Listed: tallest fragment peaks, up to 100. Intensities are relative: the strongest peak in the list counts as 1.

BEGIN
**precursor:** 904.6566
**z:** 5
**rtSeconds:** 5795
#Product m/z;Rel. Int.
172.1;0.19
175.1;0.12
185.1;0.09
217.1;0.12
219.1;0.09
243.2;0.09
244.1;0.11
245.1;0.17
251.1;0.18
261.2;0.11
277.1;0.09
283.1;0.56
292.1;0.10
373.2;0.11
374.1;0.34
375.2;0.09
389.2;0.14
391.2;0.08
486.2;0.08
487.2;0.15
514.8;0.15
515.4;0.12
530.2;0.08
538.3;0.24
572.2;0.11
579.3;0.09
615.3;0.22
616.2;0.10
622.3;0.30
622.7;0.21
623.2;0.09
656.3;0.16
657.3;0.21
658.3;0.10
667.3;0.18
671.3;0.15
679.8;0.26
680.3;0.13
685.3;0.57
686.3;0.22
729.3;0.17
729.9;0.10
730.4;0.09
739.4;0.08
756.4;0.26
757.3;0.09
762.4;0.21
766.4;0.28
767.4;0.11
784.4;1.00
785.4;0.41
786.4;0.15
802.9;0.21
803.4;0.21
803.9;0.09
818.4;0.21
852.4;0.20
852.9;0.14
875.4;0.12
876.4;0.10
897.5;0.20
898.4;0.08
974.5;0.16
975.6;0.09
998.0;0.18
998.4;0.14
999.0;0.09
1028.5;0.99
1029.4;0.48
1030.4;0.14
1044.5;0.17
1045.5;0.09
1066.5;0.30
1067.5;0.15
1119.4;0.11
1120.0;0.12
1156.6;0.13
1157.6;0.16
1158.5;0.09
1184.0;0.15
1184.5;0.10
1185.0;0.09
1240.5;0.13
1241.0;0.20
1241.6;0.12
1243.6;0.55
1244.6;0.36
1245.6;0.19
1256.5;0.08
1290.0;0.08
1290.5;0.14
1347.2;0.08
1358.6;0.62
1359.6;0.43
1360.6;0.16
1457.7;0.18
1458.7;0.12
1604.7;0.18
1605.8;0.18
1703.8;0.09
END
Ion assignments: 175.1 (y1+ +R); 530.2 (y4+ +FAH); 658.3 (y5+ +Q); 818.4 (y6+ +C[+57.0215]); 1028.5 (y8+ +PI); 514.8 (y8++); 1156.6 (y9+ +K); 1243.6 (y10+ +S); 622.3 (y10++); 1358.6 (y11+ +N[+0.9840]); 679.8 (y11++); 1457.7 (y12+ +V); 729.3 (y12++); 1604.7 (y13+ +F); 802.9 (y13++); 1703.8 (y14+ +V); 852.4 (y14++); 998.0 (y16++ +YQ); 1184.0 (y19++ +ENE); 1241.0 (y20++ +L); 1290.0 (y21++ +V); 1347.2 (y22++ +L); 251.1 (b2+ +LH); 538.3 (b5+ +TDA); 685.3 (b6+ +F); 784.4 (b7+ +V); 1066.5 (b10+ +PGQ); 667.3 (b6-H2O+); 766.4 (b7-H2O+); 657.3 (a6+); 756.4 (a7+); 686.3 (b6+ M+1); 767.4 (b7-H2O+ M+1); 785.4 (b7+ M+1); 1029.4 (y8+ M+1); 1067.5 (b10+ M+1); 1244.6 (y10+ M+1); 1359.6 (y11+ M+1); 1458.7 (y12+ M+1); 1605.8 (y13+ M+1)
Top hit: LHTDAFVPGQPFELQFLVLENEYQVFVN[+0.9840]SKPIC[+57.0215]QFAHR
Confidence in the match: 0.90
Molecular formula: C210H308N52O58S
Calculated monoisotopic mass: 4518.2471 Da
Precursor error: -0.1 ppm
Matched intensity: 57%
Observed mass: 4518.247 Da
Order not shown by the fragments: L1-H2, T3-A5, P8-Q10, P11-F16, E20-E22, Y23-Q24, P31-I32, F35-H37

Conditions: Protein digestion was performed with trypsin. Fragmentation technique: HCD. MS2 resolution: low (0.5 m/z tolerance).